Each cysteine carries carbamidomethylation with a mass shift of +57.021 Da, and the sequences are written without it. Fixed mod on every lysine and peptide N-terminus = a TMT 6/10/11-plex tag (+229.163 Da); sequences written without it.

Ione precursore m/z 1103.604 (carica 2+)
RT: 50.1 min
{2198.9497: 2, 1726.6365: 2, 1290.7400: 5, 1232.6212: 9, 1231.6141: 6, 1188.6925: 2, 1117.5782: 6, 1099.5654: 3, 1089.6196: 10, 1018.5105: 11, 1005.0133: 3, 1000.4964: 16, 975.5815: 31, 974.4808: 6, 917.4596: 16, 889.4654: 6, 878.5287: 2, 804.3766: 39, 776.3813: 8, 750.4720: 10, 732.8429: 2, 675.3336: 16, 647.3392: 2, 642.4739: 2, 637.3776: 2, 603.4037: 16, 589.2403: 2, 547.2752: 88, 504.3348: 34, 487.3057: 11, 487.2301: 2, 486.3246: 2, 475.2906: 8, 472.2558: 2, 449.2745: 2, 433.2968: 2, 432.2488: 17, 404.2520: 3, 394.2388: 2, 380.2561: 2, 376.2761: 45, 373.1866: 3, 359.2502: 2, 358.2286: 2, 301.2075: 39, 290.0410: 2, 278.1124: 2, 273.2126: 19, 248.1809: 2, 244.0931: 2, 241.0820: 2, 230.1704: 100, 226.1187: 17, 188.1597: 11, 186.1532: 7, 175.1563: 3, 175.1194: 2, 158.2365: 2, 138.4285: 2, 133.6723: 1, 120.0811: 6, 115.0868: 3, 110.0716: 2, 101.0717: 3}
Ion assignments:
376.2761  y1
504.3348  y2
603.4037  y3
750.4720  y4
878.5287  y5
975.5815  y6
1089.6196  y7
1188.6925  y8
301.2075  b1
432.2488  b2
547.2752  b3
675.3336  b4
804.3766  b5
917.4596  b6
1018.5105  b7
1117.5782  b8
1231.6141  b9
359.2502  y1-NH3
486.3246  y2-H2O
487.3057  y2-NH3
1000.4964  b7-H2O
1099.5654  b8-H2O
273.2126  a1
404.2520  a2
647.3392  a4
776.3813  a5
889.4654  a6
226.1187  internal-PQ
244.0931  internal-DQ
373.1866  internal-PQF
472.2558  internal-PQFV
487.2301  internal-NPQF
101.0717  immonium Q
120.0811  immonium F
230.1704  tag ion
Ranking:
1. AMDQEITVNPQFVQK | 99%
Modifications: only the fixed ones | Monoisotopic mass: 2205.1869 Da | Matched intensity: 86% | Bonds covered: 14 of 14 | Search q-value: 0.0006 | Protein match: COP9 signalosome complex subunit 3 (Cops3, O88543) | Location: 392-406 | Protein's organism: Mus musculus

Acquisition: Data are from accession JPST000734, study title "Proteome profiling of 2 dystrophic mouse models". Organism: Mus musculus. The protease here was trypsin. Mass spectrometer: Q Exactive. Fragmentation method: HCD.